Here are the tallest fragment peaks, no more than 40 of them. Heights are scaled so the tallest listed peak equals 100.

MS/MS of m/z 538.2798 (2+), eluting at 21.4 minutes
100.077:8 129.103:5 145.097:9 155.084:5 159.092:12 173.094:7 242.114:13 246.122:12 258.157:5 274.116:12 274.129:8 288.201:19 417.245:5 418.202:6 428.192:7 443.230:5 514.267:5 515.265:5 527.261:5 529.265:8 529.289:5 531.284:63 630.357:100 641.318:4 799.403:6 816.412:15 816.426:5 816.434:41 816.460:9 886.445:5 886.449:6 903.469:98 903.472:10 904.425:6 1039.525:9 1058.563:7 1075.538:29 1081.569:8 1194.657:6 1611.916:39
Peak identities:
288.201	y2 +LR
417.245	y3 +E
531.284	y4 +N
630.357	y5 +V
816.434	y6 +W
903.469	y7 +S
173.094	b2 +AT
514.267	y4-NH3
799.403	y6-NH3
886.445	y7-NH3
443.230	y7-H2O++
155.084	b2-H2O
242.114	b3-H2O
428.192	b4-H2O
527.261	b5-H2O
145.097	a2
529.265	parent-H2O++
246.122	internal SW-CO
274.116	internal SW
159.092	Imm-W
Plausible peptides:
  ATSWVNELR | 0.99
Elemental formula: C47H74N14O15
Mass error: -0.7 ppm
Bonds covered: 6 of 8
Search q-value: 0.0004
Order taken from the database: A1-T2, L8-R9

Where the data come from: Sample source (organism): Taenia hydatigena. Proteins were subjected to digestion with trypsin. Spectra were acquired on TripleTOF 5600.